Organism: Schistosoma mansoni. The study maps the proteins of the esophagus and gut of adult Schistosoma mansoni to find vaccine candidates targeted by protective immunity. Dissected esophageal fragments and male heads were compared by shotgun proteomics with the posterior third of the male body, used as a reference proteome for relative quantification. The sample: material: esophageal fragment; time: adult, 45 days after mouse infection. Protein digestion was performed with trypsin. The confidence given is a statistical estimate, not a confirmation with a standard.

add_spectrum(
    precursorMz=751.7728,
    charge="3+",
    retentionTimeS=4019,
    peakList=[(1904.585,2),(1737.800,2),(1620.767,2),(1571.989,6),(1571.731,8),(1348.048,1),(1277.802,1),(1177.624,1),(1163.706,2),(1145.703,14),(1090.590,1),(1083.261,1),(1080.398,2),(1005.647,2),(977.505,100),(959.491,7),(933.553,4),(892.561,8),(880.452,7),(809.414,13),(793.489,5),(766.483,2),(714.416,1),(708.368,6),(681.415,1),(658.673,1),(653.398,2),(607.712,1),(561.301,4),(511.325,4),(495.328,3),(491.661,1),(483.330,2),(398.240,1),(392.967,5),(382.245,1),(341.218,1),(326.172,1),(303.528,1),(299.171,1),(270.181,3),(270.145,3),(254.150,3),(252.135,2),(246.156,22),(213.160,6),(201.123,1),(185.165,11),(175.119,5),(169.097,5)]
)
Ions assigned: internal-PA = 169.097 | y(1) = 175.119 | a(2) = 185.165 | internal-SL = 201.123 | b(2) = 213.160 | y(2) = 246.156 | internal-PAT-H2O = 252.135 | internal-GPV = 254.150 | internal-PAT = 270.145 | b(3) = 270.181 | internal-LGAG = 299.171 | b(4) = 341.218 | internal-KGPV = 382.245 | b(5) = 398.240 | a(6) = 483.330 | b(6) = 511.325 | y(5) = 561.301 | y(6) = 708.368 | b(9) = 793.489 | y(7) = 809.414 | y(8) = 880.452 | b(10) = 892.561 | y(9)-H2O = 959.491 | y(9) = 977.505 | b(11) = 1005.647 | y(10) = 1090.590 | b(13)-H2O = 1145.703 | b(13) = 1163.706 | y(11) = 1177.624
Rank 1: VLGAGIKGPVLASLPATFTVDAR [secure]
Mods: none; Monoisotopic mass: 2252.2893 Da; Precursor error: +3.2 ppm; Intensity explained: 83%; Backbone bonds with an ion: 17 of 22; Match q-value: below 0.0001; Observed mass: 2252.297 Da; Order not fixed by the main ion series: V1-L2, K7-P9, T19-D21